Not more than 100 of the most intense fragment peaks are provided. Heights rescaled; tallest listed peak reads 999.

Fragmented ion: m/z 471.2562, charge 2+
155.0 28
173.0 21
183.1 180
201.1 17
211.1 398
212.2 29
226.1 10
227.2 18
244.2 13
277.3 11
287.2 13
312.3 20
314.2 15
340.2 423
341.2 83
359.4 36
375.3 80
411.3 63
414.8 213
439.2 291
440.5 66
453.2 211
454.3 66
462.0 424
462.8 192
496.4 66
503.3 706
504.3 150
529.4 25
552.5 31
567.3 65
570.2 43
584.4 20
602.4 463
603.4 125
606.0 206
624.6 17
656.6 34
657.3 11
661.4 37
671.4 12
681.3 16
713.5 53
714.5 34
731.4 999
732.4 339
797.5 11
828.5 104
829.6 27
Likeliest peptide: unassigned

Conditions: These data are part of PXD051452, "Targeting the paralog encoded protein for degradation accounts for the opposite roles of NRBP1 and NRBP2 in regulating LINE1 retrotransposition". The sample comes from Homo sapiens. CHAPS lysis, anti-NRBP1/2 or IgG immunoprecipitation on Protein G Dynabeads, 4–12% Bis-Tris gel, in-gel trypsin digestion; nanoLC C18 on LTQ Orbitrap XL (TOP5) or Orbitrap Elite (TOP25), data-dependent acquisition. Enzymatic digestion was performed using trypsin. Fragment masses are of low resolution, good to about 0.5 m/z.